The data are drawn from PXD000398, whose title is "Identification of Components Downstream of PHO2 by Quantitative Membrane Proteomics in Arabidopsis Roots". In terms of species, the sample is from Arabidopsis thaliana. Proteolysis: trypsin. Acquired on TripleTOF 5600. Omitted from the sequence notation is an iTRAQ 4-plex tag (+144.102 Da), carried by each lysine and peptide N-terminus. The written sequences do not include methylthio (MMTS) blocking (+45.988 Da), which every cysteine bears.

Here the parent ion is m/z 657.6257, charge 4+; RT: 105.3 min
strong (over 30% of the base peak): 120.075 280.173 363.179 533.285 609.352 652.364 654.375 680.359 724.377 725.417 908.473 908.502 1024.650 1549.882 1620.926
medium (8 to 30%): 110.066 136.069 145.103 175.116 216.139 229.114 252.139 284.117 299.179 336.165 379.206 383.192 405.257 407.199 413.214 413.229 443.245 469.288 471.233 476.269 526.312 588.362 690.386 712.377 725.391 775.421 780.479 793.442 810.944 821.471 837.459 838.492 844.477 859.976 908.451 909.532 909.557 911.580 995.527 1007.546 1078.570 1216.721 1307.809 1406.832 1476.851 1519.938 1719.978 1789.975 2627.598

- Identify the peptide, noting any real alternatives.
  {"KFFSLLPGEVILASLDGFNK": "90%"}

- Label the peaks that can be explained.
  int(PGEV) at 383.192; y2+ at 405.257; y4+ at 609.352; y11-NH3++ at 652.364; b9++ at 654.375; y5+ at 724.377; y12++ at 725.417; b4-H2O+ at 780.479; y14-H2O++ at 793.442; y6+ at 837.459; y8+ at 995.527; b6+ at 1024.650; b10+ at 1406.832; b11+ at 1519.938